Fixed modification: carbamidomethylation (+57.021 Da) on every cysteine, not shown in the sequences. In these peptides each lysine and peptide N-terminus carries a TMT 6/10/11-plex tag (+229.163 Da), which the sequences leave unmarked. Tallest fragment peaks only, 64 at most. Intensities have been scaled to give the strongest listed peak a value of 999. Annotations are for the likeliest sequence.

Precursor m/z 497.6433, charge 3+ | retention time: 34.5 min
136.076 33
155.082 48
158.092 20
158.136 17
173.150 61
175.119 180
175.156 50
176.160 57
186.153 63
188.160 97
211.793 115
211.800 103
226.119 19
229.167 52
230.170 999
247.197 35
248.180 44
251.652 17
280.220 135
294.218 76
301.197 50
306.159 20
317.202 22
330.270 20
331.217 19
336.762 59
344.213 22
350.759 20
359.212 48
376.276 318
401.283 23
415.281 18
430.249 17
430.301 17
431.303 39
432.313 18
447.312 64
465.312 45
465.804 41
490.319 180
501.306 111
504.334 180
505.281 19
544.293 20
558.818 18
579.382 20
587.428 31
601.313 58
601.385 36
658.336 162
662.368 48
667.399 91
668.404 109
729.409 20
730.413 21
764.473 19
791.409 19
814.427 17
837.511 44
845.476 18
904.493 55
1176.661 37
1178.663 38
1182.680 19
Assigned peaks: y1+ +K at 376.276, y2+ +N at 490.319, y4+ +GD at 662.368, y5+ +E at 791.409, y6+ +L at 904.493, b1+ +K at 587.428, b1++ at 294.218, b2++ +L at 350.759, b3++ +E at 415.281, b5++ +GD at 501.306, whole tag at 230.170
Rank 1: KLEGDNK
Reliability: 0.95
Lower-ranked matches: none
Calculated monoisotopic mass: 1489.9073 Da | Precursor mass error: +0.5 ppm | Bonds covered: 5 of 6 | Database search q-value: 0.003 | Stretches of unproven order: G4-D5

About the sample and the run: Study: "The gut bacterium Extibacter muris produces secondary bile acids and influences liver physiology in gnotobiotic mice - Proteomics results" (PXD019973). Organism(s): Mus musculus. Sample conditions: material: liver. The protein sample was treated with trypsin for digestion. Data were collected on Q Exactive HF.